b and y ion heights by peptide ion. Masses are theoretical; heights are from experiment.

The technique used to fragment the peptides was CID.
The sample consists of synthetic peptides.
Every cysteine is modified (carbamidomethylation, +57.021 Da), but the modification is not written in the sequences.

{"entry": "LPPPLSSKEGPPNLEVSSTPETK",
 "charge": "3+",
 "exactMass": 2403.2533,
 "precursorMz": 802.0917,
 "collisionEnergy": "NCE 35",
 "peaks": [[248.160,6,"y2"],[288.155,1,"y5^2"],[308.197,5,"b3"],[375.187,1,"y7^2"],[377.203,2,"y3"],[405.250,2,"b4"],[474.256,11,"y4"],[475.271,5,"b9^2"],[489.243,4,"y9^2"],[518.334,7,"b5"],[545.785,2,"y10^2"],[552.308,1,"b11^2"],[575.304,5,"y5"],[605.366,3,"b6"],[651.333,5,"y12^2"],[657.856,5,"b13^2"],[662.336,11,"y6"],[692.398,7,"b7"],[714.398,15,"b14^2"],[728.370,21,"y14^2"],[749.368,32,"y7"],[778.920,16,"b15^2"],[792.891,49,"y15^2"],[820.493,9,"b8"],[828.454,12,"b16^2"],[848.436,23,"y8"],[871.970,7,"b17^2"],[900.455,8,"y17^2"],[915.486,4,"b18^2"],[943.971,9,"y18^2"],[949.535,6,"b9"],[966.010,12,"b19^2"],[977.479,12,"y9"],[1006.557,7,"b10"],[1049.039,100,"y20^2"],[1079.057,16,"b21^2"],[1090.563,8,"y10"],[1103.609,4,"b11"],[1129.581,8,"b22^2"],[1146.092,4,"y22^2"],[1200.662,1,"b12"],[1204.606,5,"y11"],[1301.658,5,"y12"],[1314.705,1,"b13"],[1398.711,4,"y13"],[1427.789,1,"b14"],[1455.733,3,"y14"],[1556.832,1,"b15"],[1584.775,1,"y15"],[1712.870,1,"y16"],[1799.902,1,"y17"]]}

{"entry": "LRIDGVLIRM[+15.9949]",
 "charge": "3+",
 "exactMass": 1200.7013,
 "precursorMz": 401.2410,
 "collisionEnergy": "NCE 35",
 "peaks": [[166.053,10,"y1"],[192.142,1,"b3^2"],[218.123,17,"y3^2"],[270.192,16,"b2"],[274.665,100,"y4^2"],[278.166,1,"b5^2"],[322.154,24,"y2"],[324.199,54,"y5^2"],[327.700,53,"b6^2"],[352.710,5,"y6^2"],[383.277,85,"b3"],[384.242,91,"b7^2"],[410.223,1,"y7^2"],[435.238,91,"y3"],[440.784,11,"b8^2"],[466.765,1,"y8^2"],[498.303,7,"b4"],[518.835,11,"b9^2"],[544.816,11,"y9^2"],[548.323,68,"y4"],[555.325,7,"b5"],[647.391,1,"y5"],[654.393,72,"b6"],[704.412,2,"y6"],[767.477,10,"b7"]]}

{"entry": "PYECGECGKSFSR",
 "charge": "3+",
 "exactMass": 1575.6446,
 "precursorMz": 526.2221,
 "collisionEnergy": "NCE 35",
 "peaks": [[175.119,2,"y1"],[205.113,1,"y3^2"],[261.123,12,"b2"],[262.151,3,"y2"],[341.188,3,"y6^2"],[390.166,8,"b3"],[409.219,3,"y3"],[421.203,15,"y7^2"],[485.724,2,"y8^2"],[496.251,21,"y4"],[514.235,16,"y9^2"],[541.208,1,"b9^2"],[550.197,3,"b4"],[584.724,1,"b10^2"],[594.250,42,"y10^2"],[607.218,1,"b5"],[624.346,2,"y5"],[658.258,2,"b11^2"],[658.772,100,"y11^2"],[681.368,5,"y6"],[701.774,1,"b12^2"],[736.261,5,"b6"],[740.303,76,"y12^2"],[841.398,4,"y7"],[896.291,1,"b7"],[953.313,1,"b8"],[970.441,1,"y8"],[1027.463,1,"y9"],[1081.408,1,"b9"],[1168.440,1,"b10"],[1187.493,1,"y10"]]}

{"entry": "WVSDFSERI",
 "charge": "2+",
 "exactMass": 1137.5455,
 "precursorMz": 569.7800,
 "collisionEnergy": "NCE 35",
 "peaks": [[286.155,25,"b2"],[288.203,3,"y2"],[326.177,2,"y5^2"],[373.187,4,"b3"],[417.246,4,"y3"],[427.206,1,"y7^2"],[476.740,1,"y8^2"],[488.214,3,"b4"],[504.233,32,"b8^2"],[504.278,32,"y4"],[635.282,3,"b5"],[651.346,7,"y5"],[722.314,2,"b6"],[766.373,6,"y6"],[851.357,1,"b7"],[853.405,100,"y7"],[952.473,2,"y8"],[1007.458,2,"b8"]]}

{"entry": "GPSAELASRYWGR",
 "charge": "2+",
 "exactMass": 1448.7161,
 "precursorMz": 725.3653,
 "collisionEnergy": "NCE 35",
 "peaks": [[232.140,5,"y2"],[242.114,4,"b3"],[313.151,3,"b4"],[412.712,2,"y6^2"],[418.220,18,"y3"],[435.227,3,"b9^2"],[442.193,9,"b5"],[448.230,6,"y7^2"],[504.772,100,"y8^2"],[516.759,2,"b10^2"],[555.277,15,"b6"],[569.294,8,"y9^2"],[581.283,51,"y4"],[604.812,10,"y10^2"],[626.314,8,"b7"],[638.309,7,"b12^2"],[648.328,42,"y11^2"],[696.855,32,"y12^2"],[713.346,10,"b8"],[737.384,4,"y5"],[824.416,9,"y6"],[869.448,27,"b9"],[895.453,10,"y7"],[1008.537,10,"y8"],[1032.511,22,"b10"],[1137.580,3,"y9"],[1208.617,2,"y10"],[1218.590,14,"b11"],[1275.612,32,"b12"],[1295.649,4,"y11"]]}

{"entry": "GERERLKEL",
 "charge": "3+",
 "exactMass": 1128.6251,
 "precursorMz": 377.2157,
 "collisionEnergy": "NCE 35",
 "peaks": [[132.102,9,"y1"],[187.071,1,"b2"],[195.123,1,"y3^2"],[236.611,1,"b4^2"],[251.665,1,"y4^2"],[261.145,1,"y2"],[314.662,6,"b5^2"],[329.716,8,"y5^2"],[343.172,2,"b3"],[371.204,56,"b6^2"],[389.239,1,"y3"],[394.237,1,"y6^2"],[435.251,100,"b7^2"],[472.215,10,"b4"],[472.288,10,"y7^2"],[499.773,60,"b8^2"],[502.324,2,"y4"],[628.316,1,"b5"],[869.495,1,"b7"]]}

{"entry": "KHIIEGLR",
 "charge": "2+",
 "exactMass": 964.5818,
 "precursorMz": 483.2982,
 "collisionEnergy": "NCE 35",
 "peaks": [[175.119,1,"y1"],[266.161,2,"b2"],[288.203,1,"y2"],[294.179,1,"y5^2"],[311.190,1,"b5^2"],[345.224,2,"y3"],[350.721,1,"y6^2"],[379.245,2,"b3"],[396.242,1,"b7^2"],[419.251,100,"y7^2"],[474.267,11,"y4"],[492.329,1,"b4"],[587.351,10,"y5"],[621.372,1,"b5"],[678.393,1,"b6"],[700.435,14,"y6"],[791.477,1,"b7"],[837.494,10,"y7"]]}

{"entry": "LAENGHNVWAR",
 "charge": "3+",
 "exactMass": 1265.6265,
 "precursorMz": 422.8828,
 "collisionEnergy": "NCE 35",
 "peaks": [[175.119,1,"y1"],[185.128,11,"b2"],[216.621,1,"y3^2"],[246.156,1,"y2"],[266.156,1,"y4^2"],[311.651,1,"b6^2"],[314.171,2,"b3"],[323.177,1,"y5^2"],[368.672,1,"b7^2"],[418.206,1,"b8^2"],[420.217,1,"y7^2"],[428.214,1,"b4"],[432.235,5,"y3"],[477.239,15,"y8^2"],[485.235,1,"b5"],[511.246,1,"b9^2"],[531.304,1,"y4"],[541.760,100,"y9^2"],[546.765,1,"b10^2"],[577.279,29,"y10^2"],[622.294,1,"b6"],[645.347,3,"y5"],[736.337,1,"b7"],[782.406,1,"y6"],[835.406,1,"b8"],[839.427,1,"y7"],[953.470,1,"y8"]]}

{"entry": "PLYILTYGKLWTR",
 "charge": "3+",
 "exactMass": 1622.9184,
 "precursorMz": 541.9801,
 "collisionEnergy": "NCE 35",
 "peaks": [[175.119,1,"y1"],[211.144,6,"b2"],[231.627,1,"y3^2"],[276.167,1,"y2"],[288.169,1,"y4^2"],[352.216,1,"y5^2"],[374.207,3,"b3"],[380.727,1,"y6^2"],[462.246,6,"y3"],[462.259,6,"y7^2"],[487.292,2,"b4"],[512.782,4,"y8^2"],[525.305,1,"b9^2"],[569.324,6,"y9^2"],[575.330,4,"y4"],[581.847,1,"b10^2"],[600.376,1,"b5"],[625.866,8,"y10^2"],[674.887,1,"b11^2"],[701.423,1,"b6"],[703.425,1,"y5"],[707.398,100,"y11^2"],[725.411,1,"b12^2"],[760.446,3,"y6"],[763.940,22,"y12^2"],[864.487,1,"b7"],[921.508,1,"b8"],[923.510,2,"y7"],[1024.557,1,"y8"],[1049.603,1,"b9"],[1137.641,1,"y9"],[1162.687,1,"b10"],[1250.726,1,"y10"],[1413.789,1,"y11"]]}

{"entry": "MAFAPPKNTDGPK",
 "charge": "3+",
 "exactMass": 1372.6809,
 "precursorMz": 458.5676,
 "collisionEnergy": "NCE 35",
 "peaks": [[147.113,3,"y1"],[151.097,1,"y3^2"],[203.085,11,"b2"],[208.611,1,"y4^2"],[244.166,1,"y2"],[259.134,1,"y5^2"],[301.187,6,"y3"],[350.153,5,"b3"],[372.199,35,"b7^2"],[380.203,2,"y7^2"],[416.214,2,"y4"],[421.190,4,"b4"],[429.221,3,"b8^2"],[477.256,20,"y9^2"],[512.775,10,"y10^2"],[517.262,1,"y5"],[518.243,1,"b5"],[537.258,2,"b10^2"],[586.309,100,"y11^2"],[614.295,1,"b12^2"],[615.296,1,"b6"],[621.828,74,"y12^2"],[631.305,3,"y6"],[743.391,2,"b7"],[759.400,1,"y7"],[856.452,1,"y8"],[953.505,1,"y9"],[1024.542,1,"y10"]]}

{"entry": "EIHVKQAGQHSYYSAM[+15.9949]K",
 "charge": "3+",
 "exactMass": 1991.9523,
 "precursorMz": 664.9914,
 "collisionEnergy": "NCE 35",
 "peaks": [[240.134,2,"b4^2"],[243.134,1,"b2"],[294.148,7,"y2"],[304.182,3,"b5^2"],[308.144,2,"y5^2"],[365.185,3,"y3"],[368.211,2,"b6^2"],[380.193,30,"b3"],[432.240,3,"b8^2"],[433.192,10,"y7^2"],[452.217,14,"y4"],[479.261,30,"b4"],[496.270,7,"b9^2"],[501.721,24,"y8^2"],[564.799,34,"b10^2"],[565.750,9,"y9^2"],[594.261,19,"y10^2"],[607.356,31,"b5"],[608.315,33,"b11^2"],[615.281,33,"y5"],[689.847,10,"b12^2"],[693.809,9,"y12^2"],[735.415,7,"b6"],[757.856,100,"y13^2"],[771.378,8,"b13^2"],[778.344,31,"y6"],[806.452,15,"b7"],[807.391,50,"y14^2"],[814.894,2,"b14^2"],[850.413,29,"b15^2"],[863.473,6,"b8"],[865.376,59,"y7"],[875.920,40,"y15^2"],[923.931,30,"b16^2"],[932.462,11,"y16^2"],[991.532,9,"b9"],[1002.435,20,"y8"],[1128.591,3,"b10"],[1130.494,1,"y9"],[1187.515,2,"y10"]]}

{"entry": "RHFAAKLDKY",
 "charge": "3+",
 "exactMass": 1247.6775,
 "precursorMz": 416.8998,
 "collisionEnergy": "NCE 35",
 "peaks": [[147.587,7,"b2^2"],[182.081,39,"y1"],[213.105,4,"y3^2"],[221.121,25,"b3^2"],[256.640,32,"b4^2"],[269.647,4,"y4^2"],[292.159,11,"b5^2"],[294.167,30,"b2"],[310.176,17,"y2"],[333.695,13,"y5^2"],[356.206,46,"b6^2"],[369.213,16,"y6^2"],[412.748,1,"b7^2"],[425.203,8,"y3"],[441.236,15,"b3"],[470.262,50,"b8^2"],[478.266,25,"y8^2"],[512.273,29,"b4"],[534.309,100,"b9^2"],[538.287,39,"y4"],[546.795,5,"y9^2"],[583.310,47,"b5"],[666.382,10,"y5"],[711.405,8,"b6"],[737.419,12,"y6"],[808.456,3,"y7"],[824.489,6,"b7"],[939.516,6,"b8"],[955.525,1,"y8"]]}

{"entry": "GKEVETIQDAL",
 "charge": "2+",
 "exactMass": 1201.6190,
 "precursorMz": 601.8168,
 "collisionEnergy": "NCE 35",
 "peaks": [[186.124,4,"b2"],[203.139,5,"y2"],[272.142,1,"b5^2"],[315.166,10,"b3"],[318.166,9,"y3"],[379.208,1,"b7^2"],[414.235,29,"b4"],[443.237,2,"b8^2"],[446.225,58,"y4"],[500.751,13,"b9^2"],[536.269,100,"b10^2"],[543.277,68,"b5"],[559.309,22,"y5"],[573.306,2,"y10^2"],[644.325,22,"b6"],[660.356,40,"y6"],[757.409,78,"b7"],[789.399,26,"y7"],[885.468,39,"b8"],[888.467,3,"y8"],[1000.495,14,"b9"],[1017.510,5,"y9"],[1071.532,22,"b10"],[1145.605,1,"y10"]]}

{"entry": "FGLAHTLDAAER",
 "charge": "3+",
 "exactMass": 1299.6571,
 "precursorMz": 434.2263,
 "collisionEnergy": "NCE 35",
 "peaks": [[175.119,3,"y1"],[188.103,1,"y3^2"],[205.097,21,"b2"],[223.622,2,"y4^2"],[263.642,2,"b5^2"],[281.135,2,"y5^2"],[304.162,6,"y2"],[314.166,4,"b6^2"],[318.181,6,"b3"],[337.677,1,"y6^2"],[370.708,10,"b7^2"],[375.199,14,"y3"],[388.201,4,"y7^2"],[389.218,2,"b4"],[428.222,80,"b8^2"],[446.236,18,"y4"],[456.730,11,"y8^2"],[463.740,3,"b9^2"],[492.249,45,"y9^2"],[499.259,2,"b10^2"],[526.277,7,"b5"],[548.791,100,"y10^2"],[561.263,38,"y5"],[627.325,4,"b6"],[674.347,5,"y6"],[740.409,2,"b7"],[775.394,4,"y7"],[855.436,1,"b8"],[912.453,1,"y8"],[926.473,1,"b9"],[997.510,1,"b10"]]}